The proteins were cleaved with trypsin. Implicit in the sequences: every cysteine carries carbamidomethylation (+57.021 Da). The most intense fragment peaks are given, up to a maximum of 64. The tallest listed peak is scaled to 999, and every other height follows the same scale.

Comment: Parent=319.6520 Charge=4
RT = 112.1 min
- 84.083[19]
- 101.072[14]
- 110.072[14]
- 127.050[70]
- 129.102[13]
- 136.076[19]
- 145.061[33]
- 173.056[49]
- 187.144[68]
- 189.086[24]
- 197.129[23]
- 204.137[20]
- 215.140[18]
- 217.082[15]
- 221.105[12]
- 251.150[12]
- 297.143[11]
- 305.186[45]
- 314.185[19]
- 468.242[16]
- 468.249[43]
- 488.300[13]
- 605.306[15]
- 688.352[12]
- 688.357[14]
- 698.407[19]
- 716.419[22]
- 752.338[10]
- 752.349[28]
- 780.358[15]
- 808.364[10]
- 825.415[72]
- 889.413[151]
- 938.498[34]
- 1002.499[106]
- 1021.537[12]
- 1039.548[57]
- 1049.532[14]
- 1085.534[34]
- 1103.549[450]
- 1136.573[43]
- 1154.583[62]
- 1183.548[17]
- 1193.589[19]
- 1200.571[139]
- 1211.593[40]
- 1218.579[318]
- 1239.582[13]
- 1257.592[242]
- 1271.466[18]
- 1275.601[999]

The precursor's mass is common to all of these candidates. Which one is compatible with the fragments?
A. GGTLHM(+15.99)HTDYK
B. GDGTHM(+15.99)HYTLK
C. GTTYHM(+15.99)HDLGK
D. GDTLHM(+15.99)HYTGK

D, sequence GDTLHM(+15.99)HYTGK.

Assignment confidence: almost certain, 98%
Fragment assignments: 204.137 is y2, 305.186 is y3, 468.242 is y4, 605.306 is y5, 752.338 is y6, 889.413 is y7, 297.143 is y7^3, 1002.499 is y8, 1103.549 is y9, 1218.579 is y10, 173.056 is b2, 808.364 is b7, 129.102 is y1-H2O, 688.352 is y6-CH4SO, 825.415 is y7-CH4SO, 938.498 is y8-CH4SO, 1039.548 is y9-CH4SO, 1085.534 is y9-H2O, 1154.583 is y10-CH4SO, 1200.571 is y10-H2O, 145.061 is a2, 780.358 is a7, 1275.601 is precursor, 187.144 is internal-TL-CO, 189.086 is internal-DT-CO, 197.129 is internal-TL-H2O, 215.140 is internal-TL, 217.082 is internal-DT, 251.150 is internal-LH, 84.083 is K-NH3 immonium, 110.072 is H immonium, 136.076 is Y immonium